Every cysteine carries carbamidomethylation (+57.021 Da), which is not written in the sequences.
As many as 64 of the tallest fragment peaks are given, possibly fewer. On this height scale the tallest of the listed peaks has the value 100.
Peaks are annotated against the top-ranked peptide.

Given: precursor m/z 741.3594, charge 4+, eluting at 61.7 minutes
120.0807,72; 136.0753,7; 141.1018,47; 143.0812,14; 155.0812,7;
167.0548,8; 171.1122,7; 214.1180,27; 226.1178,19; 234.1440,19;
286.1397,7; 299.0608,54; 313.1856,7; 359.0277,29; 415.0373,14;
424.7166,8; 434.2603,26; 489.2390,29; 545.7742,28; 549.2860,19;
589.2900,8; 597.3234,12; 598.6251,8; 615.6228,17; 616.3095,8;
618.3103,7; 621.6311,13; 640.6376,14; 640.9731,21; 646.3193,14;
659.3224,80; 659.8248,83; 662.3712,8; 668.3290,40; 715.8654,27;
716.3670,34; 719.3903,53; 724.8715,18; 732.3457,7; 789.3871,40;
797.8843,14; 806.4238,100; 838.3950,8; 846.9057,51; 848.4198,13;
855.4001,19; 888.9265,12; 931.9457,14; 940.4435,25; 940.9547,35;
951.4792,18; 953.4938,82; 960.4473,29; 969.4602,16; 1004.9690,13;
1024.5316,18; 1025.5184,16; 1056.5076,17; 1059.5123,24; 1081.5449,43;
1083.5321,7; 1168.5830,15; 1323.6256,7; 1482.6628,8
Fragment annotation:
mz,ion
234.1440,y2+
434.2603,y4+
549.2860,y5+
662.3712,y6+
719.3903,y7+
806.4238,y8+
953.4938,y9+
1024.5316,y10+
1081.5449,y11+
1168.5830,y12+
960.4473,b8-H2O+
659.8248,b12-H2O++
716.3670,b13-H2O++
838.3950,b15-H2O++
888.9265,b16-H2O++
171.1122,internal GL
286.1397,internal GLD
120.0807,F immonium
Peptide candidates:
#1 [Acetyl]-VLDLDHNEISGTIEDTSGAFSGLDSLSK 90%
Modifications: acetylation on the N-terminus | Elemental formula: C126H200N32O50 | Calculated monoisotopic mass: 2961.4091 Da | From protein: Leucine-rich repeats and immunoglobulin-like domains protein 1 (LRIG1, Q96JA1) | Position in protein: 359-386 | Species: Homo sapiens | Measured neutral mass: 2961.408 Da | Order not fixed by the main ion series: V1-T16, S25-L26, S27-K28

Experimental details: Sample species: Homo sapiens. The protease here was trypsin. These are HCD spectra.